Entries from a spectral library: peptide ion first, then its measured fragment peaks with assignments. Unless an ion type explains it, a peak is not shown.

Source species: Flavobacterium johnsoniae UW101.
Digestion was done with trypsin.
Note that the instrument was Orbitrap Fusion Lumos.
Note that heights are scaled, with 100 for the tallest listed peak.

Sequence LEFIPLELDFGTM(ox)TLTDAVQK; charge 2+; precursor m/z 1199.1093
183.148 -> 15 internal IP-CO
211.143 -> 17 internal IP
215.138 -> 23 a2
243.133 -> 100 b2
257.159 -> 5 y2-H2O
258.144 -> 10 y2-NH3
275.170 -> 7 y2
340.185 -> 27 internal PLE
374.239 -> 5 y3
390.201 -> 39 b3
445.275 -> 12 y4
453.269 -> 10 internal IPLE
560.302 -> 6 y5
568.296 -> 15 internal PLELD
661.349 -> 10 y6
715.365 -> 4 internal PLELDF
774.434 -> 5 y7
875.479 -> 8 y8
1116.582 -> 5 y11-CH4SO
1117.585 -> 5 y11-CH4SO iso1
1180.577 -> 6 y11
1263.650 -> 10 y12-CH4SO
1327.647 -> 6 y12
1378.681 -> 6 y13-CH4SO
1442.683 -> 3 y13
1443.686 -> 3 y13 iso1
1491.762 -> 5 y14-CH4SO
1830.937 -> 4 y17-CH4SO
1831.936 -> 6 y17-CH4SO iso1
Confidence: confident

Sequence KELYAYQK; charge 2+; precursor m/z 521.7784
101.070 -> 9 imm Q
101.106 -> 6 a1
129.101 -> 100 y1-H2O
130.085 -> 22 y1-NH3
136.075 -> 24 imm Y
147.112 -> 38 y1
235.107 -> 6 internal YA
240.133 -> 29 b2-H2O
241.117 -> 11 b2-NH3
243.133 -> 3 internal EL
257.159 -> 12 y2-H2O
258.143 -> 29 b2
275.170 -> 15 y2
277.153 -> 5 internal LY
292.128 -> 8 internal YQ
348.190 -> 9 internal LYA
353.216 -> 8 b3-H2O
354.201 -> 5 b3-NH3
363.166 -> 4 internal AYQ
371.227 -> 5 b3
388.186 -> 6 internal ELY-H2O
398.168 -> 4 internal YAY
406.196 -> 7 internal ELY
421.206 -> 5 y3-NH3
438.232 -> 19 y3
477.232 -> 8 internal ELYA
492.242 -> 5 y4-NH3
509.270 -> 21 y4
511.254 -> 3 internal LYAY
513.266 -> 14 prec-NH3++
534.289 -> 4 b4
588.300 -> 7 b5-NH3
605.326 -> 19 b5
672.331 -> 29 y5
740.394 -> 5 a6
768.388 -> 16 b6
785.414 -> 53 y6
879.423 -> 4 b7-NH3
896.448 -> 12 b7
914.457 -> 48 y7
Confidence: confident